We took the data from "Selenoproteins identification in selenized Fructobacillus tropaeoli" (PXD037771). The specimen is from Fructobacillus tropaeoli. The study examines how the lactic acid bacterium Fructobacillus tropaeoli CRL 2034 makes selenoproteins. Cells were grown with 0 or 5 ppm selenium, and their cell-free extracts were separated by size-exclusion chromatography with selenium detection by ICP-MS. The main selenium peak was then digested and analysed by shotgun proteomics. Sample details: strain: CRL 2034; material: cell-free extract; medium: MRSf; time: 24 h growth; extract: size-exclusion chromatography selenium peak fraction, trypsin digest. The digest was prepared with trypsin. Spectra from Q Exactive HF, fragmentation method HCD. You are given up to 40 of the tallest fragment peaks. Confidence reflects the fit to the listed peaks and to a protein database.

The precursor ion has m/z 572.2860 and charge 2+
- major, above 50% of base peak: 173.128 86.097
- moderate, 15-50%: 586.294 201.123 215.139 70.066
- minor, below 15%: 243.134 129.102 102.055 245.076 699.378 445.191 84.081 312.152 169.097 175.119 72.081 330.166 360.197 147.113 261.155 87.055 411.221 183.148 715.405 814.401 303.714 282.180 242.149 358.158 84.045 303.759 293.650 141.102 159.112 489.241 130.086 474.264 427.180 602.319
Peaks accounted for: [(175.119, "y(1)"), (360.197, "y(3)"), (489.241, "y(4)"), (586.294, "y(5)"), (293.650, "y(5) 2+"), (699.378, "y(6)"), (814.401, "y(7)"), (201.123, "b(2)"), (330.166, "b(3)"), (445.191, "b(4)"), (312.152, "b(3)-H2O"), (427.180, "b(4)-H2O"), (173.128, "a(2)"), (215.139, "internal LE-CO"), (243.134, "internal LE"), (245.076, "internal ED"), (358.158, "internal LED"), (70.066, "immonium P"), (84.045, "immonium E-H2O"), (86.097, "immonium L/I"), (87.055, "immonium N"), (102.055, "immonium E")]
Leading candidate: SLEDLPENAR
Estimated probability: 0.99
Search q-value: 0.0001
Source protein: Adenylosuccinate synthetase (purA, A0ABN9YI06)
Protein positions: 384-393
Order taken from the database: S1-L2, N8-A9